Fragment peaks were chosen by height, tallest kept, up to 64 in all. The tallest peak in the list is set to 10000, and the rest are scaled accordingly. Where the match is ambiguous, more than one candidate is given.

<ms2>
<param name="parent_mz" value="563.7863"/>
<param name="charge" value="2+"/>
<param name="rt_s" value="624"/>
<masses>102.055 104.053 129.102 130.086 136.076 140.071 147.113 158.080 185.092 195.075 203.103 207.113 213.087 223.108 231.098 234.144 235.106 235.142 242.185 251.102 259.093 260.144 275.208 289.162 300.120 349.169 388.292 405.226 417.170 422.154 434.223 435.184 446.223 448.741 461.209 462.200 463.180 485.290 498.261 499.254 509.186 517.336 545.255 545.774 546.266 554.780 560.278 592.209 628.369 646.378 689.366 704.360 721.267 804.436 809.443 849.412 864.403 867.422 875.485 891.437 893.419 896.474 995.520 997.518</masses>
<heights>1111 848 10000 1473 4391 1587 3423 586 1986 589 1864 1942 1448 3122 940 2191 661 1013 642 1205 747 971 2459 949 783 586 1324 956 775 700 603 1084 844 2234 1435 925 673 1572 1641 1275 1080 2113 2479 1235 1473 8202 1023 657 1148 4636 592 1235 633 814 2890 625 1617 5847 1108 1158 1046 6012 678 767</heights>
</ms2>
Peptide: ETSYEEIKK
Confidence: 90%
Precursor error: +2.4 ppm
Assignments:
a1	102.055
y1-H2O	129.102
y1-NH3	130.086
imm. Y	136.076
y1	147.113
a2	203.103
b2-H2O	213.087
internal SY-CO	223.108
b2	231.098
internal IK	242.185
internal SY	251.102
internal EE	259.093
y2	275.208
b3-H2O	300.120
y3	388.292
y6++	405.226
internal YEE	422.154
y7++	448.741
b4-H2O	463.180
internal SYEE	509.186
y4	517.336
parent-H2O++	554.780
y5-H2O	628.369
y5	646.378
b6-H2O	721.267
y6	809.443
y7	896.474
y8	997.518
Probable second peptide in the scan: MKYNQIDSK/2 at m/z 563.78, with y2 234.144, b2 260.144, y3 349.169, y6 704.360, y7 867.422, b7 893.419, y8 995.520

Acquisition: The study's record names Cellulophaga lytica and Pseudosulfitobacter pseudonitzschiae. The sample: material: cells from agar colonies; medium: RMAR agar (1.2% agar). Protein cleavage by trypsin. The mass spectrometer used was Orbitrap Exploris 480, with HCD as the fragmentation method.